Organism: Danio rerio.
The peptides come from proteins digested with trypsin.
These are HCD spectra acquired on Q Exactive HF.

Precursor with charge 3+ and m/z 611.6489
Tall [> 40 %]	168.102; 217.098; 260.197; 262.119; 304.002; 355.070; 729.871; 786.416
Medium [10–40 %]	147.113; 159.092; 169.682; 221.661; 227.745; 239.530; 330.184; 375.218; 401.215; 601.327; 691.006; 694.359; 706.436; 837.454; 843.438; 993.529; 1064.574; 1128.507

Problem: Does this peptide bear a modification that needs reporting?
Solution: No, there is none to report.

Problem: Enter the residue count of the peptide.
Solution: The peptide is 16 residues long.

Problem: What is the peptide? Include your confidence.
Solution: FNLAGEHAGVWYLDLK
How sure: high

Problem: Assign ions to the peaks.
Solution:
| m/z | ion |
|---|---|
| 147.113 | y1+ |
| 260.197 | y2+ |
| 375.218 | y3+ |
| 837.454 | y6+ |
| 993.529 | y8+ |
| 1064.574 | y9+ |
| 601.327 | y10++ |
| 694.359 | y12++ |
| 786.416 | y14++ |
| 843.438 | y15++ |
| 262.119 | b2+ |
| 729.871 | b13++ |
| 159.092 | immonium W |

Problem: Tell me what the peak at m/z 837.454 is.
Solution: At m/z 837.454 the ion is y6+, which denotes the last 6 residues (WYLDLK), charge 1+.